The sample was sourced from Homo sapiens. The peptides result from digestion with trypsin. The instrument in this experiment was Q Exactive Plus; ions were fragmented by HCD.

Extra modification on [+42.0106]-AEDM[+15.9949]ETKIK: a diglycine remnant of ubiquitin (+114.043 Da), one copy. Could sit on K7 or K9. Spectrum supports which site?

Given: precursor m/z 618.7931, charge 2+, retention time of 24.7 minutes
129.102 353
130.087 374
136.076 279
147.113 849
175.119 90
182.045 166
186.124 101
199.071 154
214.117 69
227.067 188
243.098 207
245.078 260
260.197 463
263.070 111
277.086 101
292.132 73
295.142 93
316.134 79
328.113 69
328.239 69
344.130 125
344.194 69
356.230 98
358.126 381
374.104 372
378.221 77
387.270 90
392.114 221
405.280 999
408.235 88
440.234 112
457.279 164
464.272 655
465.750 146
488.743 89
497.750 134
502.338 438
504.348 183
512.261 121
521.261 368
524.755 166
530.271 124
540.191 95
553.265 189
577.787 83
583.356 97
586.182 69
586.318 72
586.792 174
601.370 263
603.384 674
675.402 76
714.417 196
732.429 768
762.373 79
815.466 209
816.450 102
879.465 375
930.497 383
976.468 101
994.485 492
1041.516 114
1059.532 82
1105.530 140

The residue carrying it is K7: [+42.0106]-AEDM[+15.9949]ETK[+114.0429]IK. The ion evidence from y1 at 147.113 and y2 at 260.197 matches a modified K7 and not a modification on K9.

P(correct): 0.99
Fragment assignments: y1 at 147.11 | y2 at 260.20 | y3 at 502.34 | y4 at 603.38 | y5 at 732.43 | y6 at 879.47 | y6++ at 440.23 | y7 at 994.49 | y7++ at 497.75 | b2 at 243.10 | b3 at 358.13 | y1-H2O at 129.10 | y1-NH3 at 130.09 | y5-H2O at 714.42 | y6-CH4SO at 815.47 | y6-CH4SO++ at 408.24 | y7-CH4SO at 930.50 | y7-H2O at 976.47 | y7-CH4SO++ at 465.75 | y7-H2O++ at 488.74 | y8-CH4SO at 1059.53 | y8-H2O at 1105.53 | y8-H2O++ at 553.27 | precursor-CH4SO++ at 586.79 | int ED-H2O at 227.07 | int ED at 245.08 | int DM[+15.9949] at 263.07 | int M[+15.9949]E at 277.09 | int TK[+114.0429] at 344.19 | int K[+114.0429]I at 356.23 | int EDM[+15.9949]-H2O at 374.10 | int EDM[+15.9949] at 392.11 | int TK[+114.0429]I at 457.28 | int ETK[+114.0429]I at 586.32